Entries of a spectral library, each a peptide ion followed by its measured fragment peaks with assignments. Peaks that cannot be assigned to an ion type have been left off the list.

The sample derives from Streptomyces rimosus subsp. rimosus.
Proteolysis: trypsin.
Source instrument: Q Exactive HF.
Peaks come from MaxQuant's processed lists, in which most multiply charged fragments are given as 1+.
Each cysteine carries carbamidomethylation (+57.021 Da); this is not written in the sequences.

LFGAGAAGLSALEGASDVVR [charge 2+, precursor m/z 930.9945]
157.1341 250 internal AL-CO
171.1134 105 internal GL
175.1194 408 y1+
185.1288 128 internal AL
216.0987 113 internal GAS
233.1651 107 a2+
257.1242 89 internal GAGA
258.1456 79 internal GLS
318.1816 211 b3+
373.2556 128 y3+
489.2829 76 a6+
517.2817 86 b6+
570.3007 119 b7-H2O+
575.3173 79 y5+
703.3765 362 y7+
832.4171 284 y8+
945.4993 307 y9+
1016.5414 257 y10+
1103.5720 950 y11+
1216.6569 240 y12+
1273.6774 999 y13+
1344.7188 639 y14+
1415.7443 148 y15+
1472.7648 336 y16+
1600.8357 191 y18+
P(correct): 0.99

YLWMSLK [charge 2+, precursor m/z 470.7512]
84.0816 103 imm K-NH3
86.0973 999 imm L/I
129.1027 166 y1-H2O+
130.0867 54 y1-NH3+
136.0763 940 imm Y
147.1135 185 y1+
159.0921 160 imm W
183.1131 36 internal SL-H2O
201.1239 72 internal SL
249.1603 447 a2+
260.1970 81 y2+
318.1285 43 internal WM
347.2318 163 y3+
405.1588 59 internal WMS
478.2708 88 y4+
664.3495 229 y5+
777.4384 32 y6+
P(correct): 0.99

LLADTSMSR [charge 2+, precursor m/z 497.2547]
74.0607 58 imm T
86.0973 999 imm L/I
104.0536 107 imm M
112.0875 107 imm R-NH3
157.1086 67 y1-H2O+
158.0923 78 y1-NH3+
175.1196 365 y1+
199.1811 319 a2+
227.1769 117 b2+
581.2701 148 y5+
696.2985 70 y6+
767.3378 366 y7+
880.4179 70 y8+
P(correct): 0.99